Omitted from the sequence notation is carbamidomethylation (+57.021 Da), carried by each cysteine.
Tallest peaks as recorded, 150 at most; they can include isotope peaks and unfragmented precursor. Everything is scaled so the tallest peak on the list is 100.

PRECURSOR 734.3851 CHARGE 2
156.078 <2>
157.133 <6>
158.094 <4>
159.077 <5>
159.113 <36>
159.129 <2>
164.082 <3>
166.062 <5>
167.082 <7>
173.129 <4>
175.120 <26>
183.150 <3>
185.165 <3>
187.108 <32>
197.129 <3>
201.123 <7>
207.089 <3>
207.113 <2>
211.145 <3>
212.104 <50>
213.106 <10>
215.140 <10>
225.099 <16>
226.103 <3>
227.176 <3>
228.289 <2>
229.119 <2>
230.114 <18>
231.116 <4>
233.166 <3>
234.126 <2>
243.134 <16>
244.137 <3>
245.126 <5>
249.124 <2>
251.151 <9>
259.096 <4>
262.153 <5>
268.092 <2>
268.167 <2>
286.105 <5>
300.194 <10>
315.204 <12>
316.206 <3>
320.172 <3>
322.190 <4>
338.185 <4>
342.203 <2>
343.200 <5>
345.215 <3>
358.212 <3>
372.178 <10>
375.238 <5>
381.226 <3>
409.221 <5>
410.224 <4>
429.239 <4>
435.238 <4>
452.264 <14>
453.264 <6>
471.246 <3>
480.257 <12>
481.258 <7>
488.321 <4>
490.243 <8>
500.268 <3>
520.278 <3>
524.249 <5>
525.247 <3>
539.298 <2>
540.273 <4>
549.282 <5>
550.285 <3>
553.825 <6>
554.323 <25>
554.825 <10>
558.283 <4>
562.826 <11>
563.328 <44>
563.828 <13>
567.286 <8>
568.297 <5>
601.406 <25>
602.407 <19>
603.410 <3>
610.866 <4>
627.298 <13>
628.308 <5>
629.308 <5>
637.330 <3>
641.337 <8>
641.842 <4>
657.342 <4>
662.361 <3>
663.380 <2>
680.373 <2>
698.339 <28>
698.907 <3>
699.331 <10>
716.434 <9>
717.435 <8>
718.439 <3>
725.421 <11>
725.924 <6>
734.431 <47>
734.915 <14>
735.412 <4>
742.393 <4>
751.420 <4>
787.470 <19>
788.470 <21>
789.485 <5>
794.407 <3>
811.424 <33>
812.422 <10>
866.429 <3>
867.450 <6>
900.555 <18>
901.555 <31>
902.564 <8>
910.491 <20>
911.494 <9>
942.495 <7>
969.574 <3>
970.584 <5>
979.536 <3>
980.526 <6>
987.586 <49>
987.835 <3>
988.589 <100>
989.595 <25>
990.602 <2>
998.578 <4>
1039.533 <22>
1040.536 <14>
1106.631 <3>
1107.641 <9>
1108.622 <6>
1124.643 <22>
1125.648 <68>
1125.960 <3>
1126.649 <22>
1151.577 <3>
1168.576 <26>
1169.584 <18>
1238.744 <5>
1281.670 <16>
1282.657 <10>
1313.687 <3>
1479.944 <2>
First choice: SVLEEVIAHWER
Chance of being right: 99%
Molecular formula: C66H102N18O20
Calculated monoisotopic mass: 1466.7518 Da
Error: +2.6 ppm
Bonds covered: 9 of 11
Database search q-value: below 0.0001
Measured neutral mass: 1466.756 Da
Residues the ladder does not order: S1-V2, W10-E11
Identified fragments:
- 175.120: y1
- 490.243: y3
- 627.298: y4
- 698.339: y5
- 811.424: y6
- 910.491: y7
- 1039.533: y8
- 520.278: y8++
- 1168.576: y9
- 1281.670: y10
- 641.337: y10++
- 187.108: b2
- 300.194: b3
- 429.239: b4
- 558.283: b5
- 657.342: b6
- 158.094: y1-NH3
- 794.407: y6-NH3
- 540.273: b5-H2O
- 159.113: a2
- 322.190: int IAH
- 342.203: int VLE
- 372.178: int LEE
- 471.246: int VLEE
- 641.842: y10++ 13C
- 812.422: y6 13C
- 911.494: y7 13C
- 1040.536: y8 13C
- 1169.584: y9 13C
Likely interfering peptide: ASAIHSLADLLLSR, 2+, precursor 733.92. Ions: b2 159.077, b3 230.114, y2 262.153, b4 343.200, y3 375.238, b5 480.257, y4 488.321, b6 567.286, y5 601.406, b7 680.373, y6 716.434, y7 787.470, y8 900.555, y9 987.586, y10 1124.643

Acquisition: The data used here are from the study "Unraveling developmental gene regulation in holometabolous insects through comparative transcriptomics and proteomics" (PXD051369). Sample source (organism): Bombyx mori. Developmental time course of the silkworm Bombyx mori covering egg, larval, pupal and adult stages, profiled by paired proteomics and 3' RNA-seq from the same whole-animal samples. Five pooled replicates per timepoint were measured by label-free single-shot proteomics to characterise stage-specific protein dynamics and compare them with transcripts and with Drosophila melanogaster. Recorded for this sample: material: whole animal; time: pupa, day 3 post-pupation; stage: pupa. The protease used was trypsin. Run on Orbitrap Exploris 480, fragmented with HCD.